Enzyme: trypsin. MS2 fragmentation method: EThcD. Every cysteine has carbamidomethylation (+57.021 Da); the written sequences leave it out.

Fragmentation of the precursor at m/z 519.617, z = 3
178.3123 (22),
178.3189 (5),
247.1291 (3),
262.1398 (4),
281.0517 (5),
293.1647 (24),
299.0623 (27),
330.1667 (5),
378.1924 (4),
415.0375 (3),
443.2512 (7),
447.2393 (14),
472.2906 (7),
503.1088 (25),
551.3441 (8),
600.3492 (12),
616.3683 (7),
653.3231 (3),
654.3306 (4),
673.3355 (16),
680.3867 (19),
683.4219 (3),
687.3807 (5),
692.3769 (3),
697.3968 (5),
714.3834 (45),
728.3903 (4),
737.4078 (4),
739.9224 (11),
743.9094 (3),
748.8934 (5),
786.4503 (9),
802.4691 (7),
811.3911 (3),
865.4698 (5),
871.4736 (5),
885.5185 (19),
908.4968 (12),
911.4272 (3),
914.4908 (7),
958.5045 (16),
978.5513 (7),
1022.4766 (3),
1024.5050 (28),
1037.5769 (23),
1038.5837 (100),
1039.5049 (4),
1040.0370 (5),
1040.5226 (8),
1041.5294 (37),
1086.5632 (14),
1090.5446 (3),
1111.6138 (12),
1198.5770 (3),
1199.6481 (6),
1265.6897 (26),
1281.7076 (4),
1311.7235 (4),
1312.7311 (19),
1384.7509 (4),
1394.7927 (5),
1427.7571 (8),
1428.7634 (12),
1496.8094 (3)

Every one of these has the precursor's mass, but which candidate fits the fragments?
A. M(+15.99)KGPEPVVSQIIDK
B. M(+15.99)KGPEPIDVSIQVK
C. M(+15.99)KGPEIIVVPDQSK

A (M(+15.99)KGPEPVVSQIIDK).

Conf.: confident
Explained peaks: 262.1398 [y2]; 616.3683 [y5]; 802.4691 [y7]; 1281.7076 [y12]; 472.2906 [z4]; 600.3492 [z5]; 687.3807 [z6]; 786.4503 [z7]; 885.5185 [z8]; 1111.6138 [z10]; 1265.6897 [z12]; 697.3968 [z13^2+]; 378.1924 [b7^2+]; 293.1647 [c2]; 447.2393 [c4]; 673.3355 [c6]; 871.4736 [c8]; 958.5045 [c9]; 1086.5632 [c10]; 1199.6481 [c11]; 1312.7311 [c12]; 1427.7571 [c13]; 714.3834 [c13^2+]; 247.1291 [z2+H]; 1394.7927 [z13+H]; 1311.7235 [c12-H]; 1428.7634 [c13 iso1]